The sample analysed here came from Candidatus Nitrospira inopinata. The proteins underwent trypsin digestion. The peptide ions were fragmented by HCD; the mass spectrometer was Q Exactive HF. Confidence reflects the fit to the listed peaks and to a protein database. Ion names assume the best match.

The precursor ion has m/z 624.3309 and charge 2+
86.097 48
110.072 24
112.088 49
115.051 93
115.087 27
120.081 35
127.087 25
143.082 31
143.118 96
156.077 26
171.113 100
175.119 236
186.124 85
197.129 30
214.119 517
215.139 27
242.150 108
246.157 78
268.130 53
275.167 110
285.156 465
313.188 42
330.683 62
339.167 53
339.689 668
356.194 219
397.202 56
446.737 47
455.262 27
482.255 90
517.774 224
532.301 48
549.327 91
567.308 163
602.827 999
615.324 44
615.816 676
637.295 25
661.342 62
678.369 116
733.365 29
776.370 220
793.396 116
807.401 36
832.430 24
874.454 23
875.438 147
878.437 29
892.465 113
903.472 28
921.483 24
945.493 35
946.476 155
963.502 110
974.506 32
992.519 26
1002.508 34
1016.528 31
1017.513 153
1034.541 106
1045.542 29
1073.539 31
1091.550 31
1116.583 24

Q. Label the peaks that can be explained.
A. 175.119 -> y1; 246.157 -> y2; 549.327 -> y4; 678.369 -> y5; 339.689 -> y5(2+); 793.396 -> y6; 397.202 -> y6(2+); 892.465 -> y7; 446.737 -> y7(2+); 963.502 -> y8; 482.255 -> y8(2+); 1034.541 -> y9; 517.774 -> y9(2+); 567.308 -> y10(2+); 115.051 -> b1; 214.119 -> b2; 285.156 -> b3; 356.194 -> b4; 455.262 -> b5; 1002.508 -> b9; 1073.539 -> b10; 532.301 -> y4-NH3; 661.342 -> y5-NH3; 330.683 -> y5-H2O(2+); 776.370 -> y6-NH3; 874.454 -> y7-H2O; 875.438 -> y7-NH3; 945.493 -> y8-H2O; 946.476 -> y8-NH3; 1016.528 -> y9-H2O; 1017.513 -> y9-NH3; 1116.583 -> y10-NH3; 186.124 -> a2; 974.506 -> a9; 1045.542 -> a10; 615.324 -> precursor-H2O(2+); 615.816 -> precursor-NH3(2+); 115.087 -> internal AA-CO; 143.082 -> internal AA; 143.118 -> internal VA-CO; 171.113 -> internal VA; 242.150 -> internal VAA; 112.088 -> immonium R-NH3; 120.081 -> immonium F

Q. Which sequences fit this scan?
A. (+43.01)-AVAAVDEFRAR
Confidence: 90%

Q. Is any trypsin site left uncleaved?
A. Yes; the enzyme missed 1, after R9.

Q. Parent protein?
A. Outer membrane protein OprM (oprM, A0A0S4KS28), residues 76 to 86.

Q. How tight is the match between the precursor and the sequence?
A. The error is +4.3 ppm, given a calculated m/z of 624.3282.

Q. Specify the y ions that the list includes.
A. y1, y2, y4, y5, y6, y7, y8, y9 and y10.